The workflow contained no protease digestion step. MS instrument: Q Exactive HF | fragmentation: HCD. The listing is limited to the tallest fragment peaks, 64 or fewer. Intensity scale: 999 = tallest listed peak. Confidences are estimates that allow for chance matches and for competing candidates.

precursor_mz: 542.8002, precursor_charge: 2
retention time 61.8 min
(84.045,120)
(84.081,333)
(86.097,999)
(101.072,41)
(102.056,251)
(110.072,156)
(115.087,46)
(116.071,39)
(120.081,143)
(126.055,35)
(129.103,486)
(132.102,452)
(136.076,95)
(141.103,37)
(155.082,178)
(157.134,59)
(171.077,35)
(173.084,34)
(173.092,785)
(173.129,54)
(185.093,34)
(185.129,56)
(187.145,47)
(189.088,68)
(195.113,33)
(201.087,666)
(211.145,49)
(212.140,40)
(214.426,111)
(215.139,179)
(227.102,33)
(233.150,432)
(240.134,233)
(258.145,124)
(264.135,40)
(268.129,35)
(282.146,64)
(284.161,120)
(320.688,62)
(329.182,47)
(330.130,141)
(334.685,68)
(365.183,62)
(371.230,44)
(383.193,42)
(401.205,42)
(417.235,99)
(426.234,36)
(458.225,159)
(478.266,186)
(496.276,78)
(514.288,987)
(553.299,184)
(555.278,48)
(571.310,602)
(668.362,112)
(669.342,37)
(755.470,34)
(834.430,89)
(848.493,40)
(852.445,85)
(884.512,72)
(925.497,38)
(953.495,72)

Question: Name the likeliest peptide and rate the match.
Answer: AEEKIPPSTL
Conf.: very high
Also possible: none close

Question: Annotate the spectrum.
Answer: 84.05 is immonium E-H2O, 84.08 is immonium K-NH3, 86.10 is immonium L/I, 102.06 is immonium E, 132.10 is y1, 171.08 is int. ST-H2O, 173.09 is a2, 185.09 is int. PS, 189.09 is int. ST, 195.11 is int. PP, 201.09 is b2, 211.15 is int. IP, 215.14 is y2-H2O, 233.15 is y2, 240.13 is int. EK-H2O, 258.15 is int. EK, 264.14 is int. PPS-H2O, 282.15 is int. PPS, 330.13 is b3, 334.69 is b6^2, 371.23 is int. EKI, 383.19 is int. PPST, 417.24 is y4, 458.23 is b4, 496.28 is y5-H2O, 514.29 is y5, 553.30 is b5-H2O, 571.31 is b5, 668.36 is b6, 755.47 is y7, 834.43 is b8-H2O, 852.45 is b8, 884.51 is y8, 925.50 is a9, 953.50 is b9

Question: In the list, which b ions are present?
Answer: b2, b3, b4, b5, b6, b8 and b9.